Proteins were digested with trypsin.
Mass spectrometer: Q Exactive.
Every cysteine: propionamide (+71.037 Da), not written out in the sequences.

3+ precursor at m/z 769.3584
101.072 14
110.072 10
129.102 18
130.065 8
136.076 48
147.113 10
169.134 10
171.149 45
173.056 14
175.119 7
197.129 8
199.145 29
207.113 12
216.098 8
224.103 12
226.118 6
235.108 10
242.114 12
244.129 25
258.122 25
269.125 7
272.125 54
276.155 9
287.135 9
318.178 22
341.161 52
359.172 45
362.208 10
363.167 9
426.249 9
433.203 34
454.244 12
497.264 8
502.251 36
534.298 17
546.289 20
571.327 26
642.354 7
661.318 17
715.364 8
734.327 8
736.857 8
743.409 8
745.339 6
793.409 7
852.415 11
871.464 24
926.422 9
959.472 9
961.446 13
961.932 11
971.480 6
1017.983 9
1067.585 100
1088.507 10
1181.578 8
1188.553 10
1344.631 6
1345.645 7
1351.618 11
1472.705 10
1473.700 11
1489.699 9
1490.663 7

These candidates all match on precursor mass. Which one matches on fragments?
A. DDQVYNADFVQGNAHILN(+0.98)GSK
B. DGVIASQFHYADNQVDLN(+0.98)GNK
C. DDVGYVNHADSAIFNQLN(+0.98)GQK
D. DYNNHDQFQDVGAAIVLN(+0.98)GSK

B fits best. Number of matched b and y ions: 1 for A, 11 for B, 1 for C and 1 for D.

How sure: 99%
Interpreted peaks: {"101.07": "immonium Q", "110.07": "immonium H", "129.10": "y1-H2O", "136.08": "immonium Y", "147.11": "y1", "173.06": "b2", "244.13": "a3", "269.13": "int ASQ-H2O", "272.13": "b3", "287.14": "int ASQ", "318.18": "y3", "363.17": "int SQF", "433.20": "y4", "546.29": "y5", "661.32": "y6", "961.45": "y17++", "1017.98": "y18++", "1188.55": "y11", "1351.62": "y12"}